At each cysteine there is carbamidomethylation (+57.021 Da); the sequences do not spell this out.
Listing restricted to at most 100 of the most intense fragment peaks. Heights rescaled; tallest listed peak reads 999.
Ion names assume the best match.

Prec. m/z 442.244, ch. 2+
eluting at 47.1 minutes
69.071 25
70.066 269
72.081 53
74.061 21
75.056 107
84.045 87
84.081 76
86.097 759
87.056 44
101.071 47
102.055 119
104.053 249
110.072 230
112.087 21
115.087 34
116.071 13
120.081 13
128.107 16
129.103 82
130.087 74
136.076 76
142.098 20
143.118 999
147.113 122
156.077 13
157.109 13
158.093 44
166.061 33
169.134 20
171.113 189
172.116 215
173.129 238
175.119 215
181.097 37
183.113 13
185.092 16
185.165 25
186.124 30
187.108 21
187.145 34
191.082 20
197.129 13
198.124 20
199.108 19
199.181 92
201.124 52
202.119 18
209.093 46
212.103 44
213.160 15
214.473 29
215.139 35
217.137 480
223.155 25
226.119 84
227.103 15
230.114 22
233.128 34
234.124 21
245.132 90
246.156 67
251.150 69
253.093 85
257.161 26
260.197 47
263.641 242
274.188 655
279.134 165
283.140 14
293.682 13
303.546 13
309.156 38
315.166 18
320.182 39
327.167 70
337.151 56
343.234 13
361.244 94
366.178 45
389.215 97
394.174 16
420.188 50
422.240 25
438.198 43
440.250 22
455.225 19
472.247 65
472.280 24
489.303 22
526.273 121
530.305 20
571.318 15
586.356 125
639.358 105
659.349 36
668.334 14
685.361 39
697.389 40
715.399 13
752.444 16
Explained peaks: 72.081 immonium V, 86.097 immonium L/I, 104.053 immonium M, 110.072 immonium H, 112.087 immonium R-NH3, 157.109 y1-H2O, 158.093 y1-NH3, 175.119 y1, 217.137 a2, 245.132 b2, 257.161 y2-NH3, 263.641 y4²⁺, 274.188 y2, 320.182 y5²⁺, 366.178 internal LHD, 389.215 y3, 526.273 y4, 639.358 y5, 752.444 y6
Putative peptide: MLLHDVR
Conf.: high, 99%
PTMs: none
Explained intensity: 41%
Bonds covered: 6 of 6
Cleavage: one end was not made by the enzyme

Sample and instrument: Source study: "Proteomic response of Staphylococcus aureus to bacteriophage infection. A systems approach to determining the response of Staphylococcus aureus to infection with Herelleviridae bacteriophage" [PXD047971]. The sample was sourced from Staphylococcus aureus. Sample details: strain: SA191REV (sequence type 239); material: cells; medium: LB. The protein sample was treated with trypsin for digestion. Instrument of acquisition: Q Exactive HF.